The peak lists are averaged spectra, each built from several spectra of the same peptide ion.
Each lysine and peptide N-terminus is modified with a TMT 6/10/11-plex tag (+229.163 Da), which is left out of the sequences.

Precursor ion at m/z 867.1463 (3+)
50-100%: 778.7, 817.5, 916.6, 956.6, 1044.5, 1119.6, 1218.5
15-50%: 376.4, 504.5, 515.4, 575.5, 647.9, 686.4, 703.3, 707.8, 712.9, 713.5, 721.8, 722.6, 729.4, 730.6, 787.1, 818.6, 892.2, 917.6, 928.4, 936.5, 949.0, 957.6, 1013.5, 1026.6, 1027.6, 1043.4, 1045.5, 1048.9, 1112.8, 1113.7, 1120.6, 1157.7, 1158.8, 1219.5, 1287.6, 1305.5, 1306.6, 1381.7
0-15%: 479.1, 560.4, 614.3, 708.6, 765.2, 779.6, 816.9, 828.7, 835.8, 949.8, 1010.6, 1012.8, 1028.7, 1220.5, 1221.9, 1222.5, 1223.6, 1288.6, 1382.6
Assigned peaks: 376.4 = y1 | 504.5 = y2 | 575.5 = y3 | 703.3 = y4 | 817.5 = y5 | 916.6 = y6 | 1044.5 = y7 | 1157.7 = y8 | 647.9 = y9²⁺ | 1381.7 = y10 | 1043.4 = y16²⁺ | 515.4 = b3 | 614.3 = b4 | 729.4 = b5 | 956.6 = b7 | 1119.6 = b8 | 1218.5 = b9 | 1305.5 = b10 | 721.8 = b11²⁺ | 778.7 = b12²⁺ | 892.2 = b14²⁺ | 949.0 = b15²⁺ | 1048.9 = b17²⁺ | 1112.8 = b18²⁺ | 686.4 = y4-NH3 | 1026.6 = y7-H2O | 730.6 = b5 isotope | 818.6 = y5 isotope | 917.6 = y6 isotope | 957.6 = b7 isotope | 1045.5 = y7 isotope | 1120.6 = b8 isotope | 1158.8 = y8 isotope | 1219.5 = b9 isotope | 1306.6 = b10 isotope | 1382.6 = y10 isotope
Proposed sequence: GLDVDNLYVSHIQVNQAQK (0.99)
Modifications: only the fixed ones
Intensity explained: 72%
From protein: Large ribosomal subunit protein uL22 (RPL17, O48557)
Taxon: Zea mays
Order taken from the database: G1-D3, N6-L7

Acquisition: The sample under study is from Zea mays. Fragmented using CID. The fragment scans are low resolution (about ±0.5 m/z).